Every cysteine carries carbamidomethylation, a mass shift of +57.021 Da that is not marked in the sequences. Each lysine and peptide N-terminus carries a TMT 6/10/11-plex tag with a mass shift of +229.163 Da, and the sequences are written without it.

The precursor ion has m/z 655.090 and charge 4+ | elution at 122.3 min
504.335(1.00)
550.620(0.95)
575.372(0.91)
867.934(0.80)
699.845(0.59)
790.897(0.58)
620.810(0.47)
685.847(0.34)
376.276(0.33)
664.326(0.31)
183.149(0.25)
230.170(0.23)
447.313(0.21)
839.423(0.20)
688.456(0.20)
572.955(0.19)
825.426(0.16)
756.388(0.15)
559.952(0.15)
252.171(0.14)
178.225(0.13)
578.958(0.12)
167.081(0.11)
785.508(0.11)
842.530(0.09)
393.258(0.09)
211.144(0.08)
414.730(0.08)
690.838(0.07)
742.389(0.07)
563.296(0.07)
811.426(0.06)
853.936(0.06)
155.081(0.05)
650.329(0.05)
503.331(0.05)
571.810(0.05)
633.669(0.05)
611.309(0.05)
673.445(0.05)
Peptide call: AENQRPAEDSALS[Phospho]PGPLAGAK - 99%
Formula: C103[13C]8H184N29[15N]2O39P | Monoisotopic mass: 2616.3314 Da | Protein's organism: Mus musculus
Ions assigned: y1 376.276; y2 447.313; y3 504.335; y4 575.372; y5 688.456; y6 785.508; y6++ 393.258; y7 842.530; b5++ 414.730; b8++ 563.296; b9++ 620.810; b10++ 664.326; b11++ 699.845; b12++ 756.388; b5-NH3 811.426; b11-H2O++ 690.838; b13-H3PO4++ 790.897; b14-H3PO4++ 839.423; b15-H3PO4++ 867.934; PG internal 155.081; PL-CO internal 183.149; PL internal 211.144; whole tag 230.170

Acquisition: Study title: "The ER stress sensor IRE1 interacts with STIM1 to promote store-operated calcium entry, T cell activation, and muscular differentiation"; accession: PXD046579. Origin (species): Mus musculus. The sample: strain: mouse embryonic fibroblasts; material: cells; medium: 25 mM glucose medium; extract: Fe-NTA phosphopeptide enrichment; mixed genotypes: IRE1 knockout and IRE1 knockout with IRE1-HA re-expression. For digestion, trypsin was used. The fragmentation method was HCD, and the measurements were made on Orbitrap Fusion Lumos.